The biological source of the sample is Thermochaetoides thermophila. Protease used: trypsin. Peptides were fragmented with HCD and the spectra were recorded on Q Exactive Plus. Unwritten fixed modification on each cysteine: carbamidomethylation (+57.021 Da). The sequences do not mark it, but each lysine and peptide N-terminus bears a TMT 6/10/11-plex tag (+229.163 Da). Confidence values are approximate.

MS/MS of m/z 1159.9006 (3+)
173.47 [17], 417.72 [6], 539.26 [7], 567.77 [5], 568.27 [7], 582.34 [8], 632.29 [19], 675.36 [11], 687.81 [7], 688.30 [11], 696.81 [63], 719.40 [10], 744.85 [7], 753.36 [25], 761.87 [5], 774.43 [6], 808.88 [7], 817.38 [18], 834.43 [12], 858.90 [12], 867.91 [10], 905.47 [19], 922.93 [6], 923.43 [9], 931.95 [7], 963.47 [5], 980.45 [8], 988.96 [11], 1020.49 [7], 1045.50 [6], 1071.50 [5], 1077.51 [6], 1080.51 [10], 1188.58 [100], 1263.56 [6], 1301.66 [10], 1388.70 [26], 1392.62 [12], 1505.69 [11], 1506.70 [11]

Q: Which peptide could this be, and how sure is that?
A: GPPTHDENGEEIQTQNISIPADMVGCIIGR - almost certain

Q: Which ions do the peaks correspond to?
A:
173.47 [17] unassigned, 417.72 [6] b6^2, 539.26 [7] b8^2, 567.77 [5] b9^2, 568.27 [7] b9^2 isotope, 582.34 [8] b4, 632.29 [19] b10^2, 675.36 [11] y6, 687.81 [7] b11-H2O^2, 688.30 [11] b11-NH3^2, 696.81 [63] b11^2, 719.40 [10] b5, 744.85 [7] b12-NH3^2, 753.36 [25] b12^2, 761.87 [5] unassigned, 774.43 [6] y7, 808.88 [7] b13-NH3^2, 817.38 [18] b13^2, 834.43 [12] b6, 858.90 [12] b14-H2O^2, 867.91 [10] b14^2, 905.47 [19] y8, 922.93 [6] b15-H2O^2, 923.43 [9] b15-NH3^2, 931.95 [7] unassigned, 963.47 [5] b7, 980.45 [8] b16-NH3^2, 988.96 [11] b16^2, 1020.49 [7] y9, 1045.50 [6] b17^2, 1071.50 [5] unassigned, 1077.51 [6] b8, 1080.51 [10] b18-NH3^2, 1188.58 [100] y11, 1263.56 [6] unassigned, 1301.66 [10] y12, 1388.70 [26] y13, 1392.62 [12] b11, 1505.69 [11] b12, 1506.70 [11] b12 isotope

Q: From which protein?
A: K Homology domain-containing protein (CTHT_0025510, G0S5Z9, Chaetomium thermophilum), residues 265 to 294.